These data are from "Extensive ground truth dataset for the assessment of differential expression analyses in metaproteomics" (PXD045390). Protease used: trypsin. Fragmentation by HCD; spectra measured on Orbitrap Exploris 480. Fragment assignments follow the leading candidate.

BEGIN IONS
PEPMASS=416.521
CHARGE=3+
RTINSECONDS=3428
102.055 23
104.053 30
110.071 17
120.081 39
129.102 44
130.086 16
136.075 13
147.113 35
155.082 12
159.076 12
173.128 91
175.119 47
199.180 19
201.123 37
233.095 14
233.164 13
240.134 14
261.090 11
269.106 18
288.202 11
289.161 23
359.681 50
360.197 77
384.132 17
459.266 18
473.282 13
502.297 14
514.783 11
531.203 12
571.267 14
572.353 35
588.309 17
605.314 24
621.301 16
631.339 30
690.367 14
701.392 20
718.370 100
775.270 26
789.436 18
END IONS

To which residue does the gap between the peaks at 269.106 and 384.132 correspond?
Difference 115.026, in line with aspartate (D) (residue mass 115.027).

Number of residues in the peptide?
10 residues.

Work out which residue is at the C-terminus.
R = arginine.

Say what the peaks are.
175.119: y1, 289.161: y2, 360.197: y3, 473.282: y4, 588.309: y5, 269.106: b2, 384.132: b3, 531.203: b4, 775.270: b6, 102.055: immonium E, 104.053: immonium M, 110.071: immonium H, 120.081: immonium F

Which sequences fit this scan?
MHDFEDLANR [very strong, 99%]

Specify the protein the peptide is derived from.
phosphoenolpyruvate--protein phosphotransferase (ptsP, Q1MBB1, Rhizobium johnstonii), residues 304 to 313; number of other genes with the same peptide: 10.

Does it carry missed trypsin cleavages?
No missed sites.